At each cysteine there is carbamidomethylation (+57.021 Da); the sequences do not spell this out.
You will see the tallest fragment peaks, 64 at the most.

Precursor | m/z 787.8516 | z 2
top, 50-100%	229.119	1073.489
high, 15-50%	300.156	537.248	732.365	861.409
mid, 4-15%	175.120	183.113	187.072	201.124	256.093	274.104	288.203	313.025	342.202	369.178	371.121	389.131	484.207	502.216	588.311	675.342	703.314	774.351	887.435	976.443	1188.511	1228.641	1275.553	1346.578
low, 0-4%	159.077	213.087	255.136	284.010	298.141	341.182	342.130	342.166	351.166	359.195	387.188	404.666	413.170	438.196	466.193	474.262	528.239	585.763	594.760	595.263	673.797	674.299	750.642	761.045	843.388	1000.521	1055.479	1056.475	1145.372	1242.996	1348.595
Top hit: LN(+0.98)ASDPDEGSNGELR
Estimated confidence: confident
Modified residues: deamidation on N2 | Chemical formula: C62H99N19O29 | Mass error: +1.9 ppm | Explained intensity: 83% | Backbone bonds with an ion: 12 of 14
Fragment assignments: y10 at 1073.489; b2 at 229.119; y10^2 at 537.248; y7 at 732.365; b3 at 300.156; y8 at 861.409; y11 at 1188.511; b5 at 502.216; a2 at 201.124; y12 at 1275.553; b5-H2O at 484.207; y9 at 976.443; int N(+0.98)AS at 274.104; y2 at 288.203; int N(+0.98)AS-H2O at 256.093; int N(+0.98)ASD at 389.131; int N(+0.98)A at 187.072; b4-H2O at 369.178; y6 at 675.342; y1 at 175.120; y13 at 1346.578; y5 at 588.311; y11^2 iso1 at 595.263; y4 at 474.262; b4 at 387.188; y11^2 at 594.760; int PDE at 342.130; int AS at 159.077; int DP at 213.087; y10-H2O^2 at 528.239; y10-H2O at 1055.479; y13^2 iso1 at 674.299; y13^2 at 673.797; a4 at 359.195

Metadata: The biological source of the sample is Homo sapiens. For digestion, trypsin was used. The fragments were produced by HCD.